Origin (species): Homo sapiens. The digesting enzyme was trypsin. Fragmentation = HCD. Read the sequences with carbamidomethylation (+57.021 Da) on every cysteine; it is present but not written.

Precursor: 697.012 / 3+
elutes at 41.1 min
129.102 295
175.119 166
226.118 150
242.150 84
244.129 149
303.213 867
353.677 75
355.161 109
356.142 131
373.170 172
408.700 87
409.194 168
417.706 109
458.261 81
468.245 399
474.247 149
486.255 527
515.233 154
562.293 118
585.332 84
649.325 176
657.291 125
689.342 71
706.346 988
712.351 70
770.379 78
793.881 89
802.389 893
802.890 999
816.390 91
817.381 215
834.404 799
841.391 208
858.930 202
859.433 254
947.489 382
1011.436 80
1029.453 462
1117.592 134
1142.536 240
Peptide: (ac)-SDKLPEEMGLLQGSSGDKR
Chance of being right: 99%
Mods: acetylation on the N-terminus
Molecular formula: C86H145N25O33S
Calculated mass: 2088.0157 Da
Explained intensity: 94%
Cleavages seen: 13 of 18
Measured neutral mass: 2088.014 Da
Annotated peaks:
175.119 y(1)
303.213 y(2)
562.293 y(5)
649.325 y(6)
706.346 y(7)
353.677 y(7)²⁺
834.404 y(8)
417.706 y(8)²⁺
947.489 y(9)
474.247 y(9)²⁺
1117.592 y(11)
689.342 y(13)²⁺
802.389 y(15)²⁺
858.930 y(16)²⁺
373.170 b(3)
486.255 b(4)
712.351 b(6)
841.391 b(7)
1029.453 b(9)
515.233 b(9)²⁺
1142.536 b(10)
816.390 y(8)-H2O
817.381 y(8)-NH3
408.700 y(8)-H2O²⁺
409.194 y(8)-NH3²⁺
793.881 y(15)-NH3²⁺
355.161 b(3)-H2O
356.142 b(3)-NH3
468.245 b(4)-H2O
1011.436 b(9)-H2O
458.261 a(4)
242.150 int. LQ
244.129 int. DK
657.291 int. PEEMGL
802.890 y(15)²⁺ iso1
859.433 y(16)²⁺ iso1